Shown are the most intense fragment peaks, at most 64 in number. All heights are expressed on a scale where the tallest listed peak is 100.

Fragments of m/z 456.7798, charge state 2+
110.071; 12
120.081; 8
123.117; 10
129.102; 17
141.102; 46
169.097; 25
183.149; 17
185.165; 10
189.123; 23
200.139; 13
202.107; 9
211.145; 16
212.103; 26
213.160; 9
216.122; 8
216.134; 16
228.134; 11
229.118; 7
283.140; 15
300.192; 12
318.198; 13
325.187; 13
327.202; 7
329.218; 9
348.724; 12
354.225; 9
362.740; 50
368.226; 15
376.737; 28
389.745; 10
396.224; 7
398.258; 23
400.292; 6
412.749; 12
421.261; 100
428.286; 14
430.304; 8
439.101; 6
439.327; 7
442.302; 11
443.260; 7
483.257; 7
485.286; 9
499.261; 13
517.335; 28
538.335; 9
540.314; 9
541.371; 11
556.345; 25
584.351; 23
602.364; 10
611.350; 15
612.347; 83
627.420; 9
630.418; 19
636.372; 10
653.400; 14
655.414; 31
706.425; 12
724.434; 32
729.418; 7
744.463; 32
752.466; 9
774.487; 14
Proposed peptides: {"APNLSKLVA": "confident"}
Modified residues: none; Molecular formula: C41H73N11O12; Theoretical neutral mass: 911.5440 Da; Cleavages seen: 7 of 8; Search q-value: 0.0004; Protein: Procollagen-lysine,2-oxoglutarate 5-dioxygenase 1 (PLOD1, Q02809); Position in protein: 161-169; Taxon: Homo sapiens; Precursor neutral mass: 911.545 Da; Order not shown by the fragments: V8-A9
Assignments: 141.102 a_2, 169.097 b_2, 189.123 y_2, 283.140 b_3, 325.187 internal-PNL, 329.218 internal-LSK, 368.226 a_4, 396.224 b_4, 412.749 y_8-NH3²⁺, 421.261 y_8²⁺, 428.286 internal-SKLV, 430.304 y_4, 442.302 internal-LSKL, 443.260 internal-NLSK, 483.257 b_5, 517.335 y_5, 540.314 internal-PNLSK, 611.350 b_6, 630.418 y_6, 653.400 internal-PNLSKL, 706.425 b_7-H2O, 724.434 b_7, 744.463 y_7

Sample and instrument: Sample organism: Homo sapiens. The peptides were measured without protease digestion. Measured on Orbitrap Fusion Lumos (HCD).